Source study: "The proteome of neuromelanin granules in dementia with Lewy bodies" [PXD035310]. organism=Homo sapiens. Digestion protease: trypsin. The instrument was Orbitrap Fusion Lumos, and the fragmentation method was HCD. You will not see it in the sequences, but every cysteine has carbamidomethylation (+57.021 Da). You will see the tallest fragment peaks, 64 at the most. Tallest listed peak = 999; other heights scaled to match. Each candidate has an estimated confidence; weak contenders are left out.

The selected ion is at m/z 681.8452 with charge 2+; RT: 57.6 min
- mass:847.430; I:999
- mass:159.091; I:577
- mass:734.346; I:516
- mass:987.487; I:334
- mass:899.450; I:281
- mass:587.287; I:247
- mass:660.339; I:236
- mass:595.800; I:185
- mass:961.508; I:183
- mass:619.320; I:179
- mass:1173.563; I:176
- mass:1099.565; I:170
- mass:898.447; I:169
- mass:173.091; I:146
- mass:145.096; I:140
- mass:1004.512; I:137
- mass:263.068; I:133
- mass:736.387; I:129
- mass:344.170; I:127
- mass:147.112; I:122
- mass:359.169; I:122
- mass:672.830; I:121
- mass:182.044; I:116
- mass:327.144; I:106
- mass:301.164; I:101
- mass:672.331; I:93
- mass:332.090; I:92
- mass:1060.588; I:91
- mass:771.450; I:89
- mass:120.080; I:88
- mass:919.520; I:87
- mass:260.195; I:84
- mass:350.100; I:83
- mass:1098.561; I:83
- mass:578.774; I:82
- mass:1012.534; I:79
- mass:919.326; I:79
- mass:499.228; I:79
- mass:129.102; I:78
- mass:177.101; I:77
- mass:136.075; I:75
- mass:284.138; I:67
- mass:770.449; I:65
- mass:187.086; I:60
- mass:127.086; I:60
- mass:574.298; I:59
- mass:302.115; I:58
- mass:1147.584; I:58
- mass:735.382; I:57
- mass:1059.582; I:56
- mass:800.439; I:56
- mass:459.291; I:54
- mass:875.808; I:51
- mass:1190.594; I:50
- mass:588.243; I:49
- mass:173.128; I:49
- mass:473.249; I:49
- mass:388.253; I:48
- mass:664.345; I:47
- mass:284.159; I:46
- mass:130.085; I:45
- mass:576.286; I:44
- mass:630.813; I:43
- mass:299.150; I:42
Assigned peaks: y1 +K at 147.112; y2 +L at 260.195; y3 +Q at 388.253; y4 +A at 459.291; y5 +C at 619.320; y6 +D at 734.346; y7 +L at 847.430; y8 +R(cit) at 1004.512; y9 +W at 1190.594; y9²⁺ at 595.800; b2 +TA at 173.091; b3 +W at 359.169; y1-H2O at 129.102; y1-NH3 at 130.085; y8-NH3 at 987.487; y9-NH3 at 1173.563; y9-NH3²⁺ at 587.287; b4-NH3 at 499.228; a2 at 145.096; precursor-H2O²⁺ at 672.830; internal WR(cit) at 344.170; Imm-W at 159.091
Proposed peptide: TAWR(cit)LDCAQLK (highly likely)
Theoretical neutral mass: 1361.6762 Da
Share of listed intensity explained: 55%
Taxon: Homo sapiens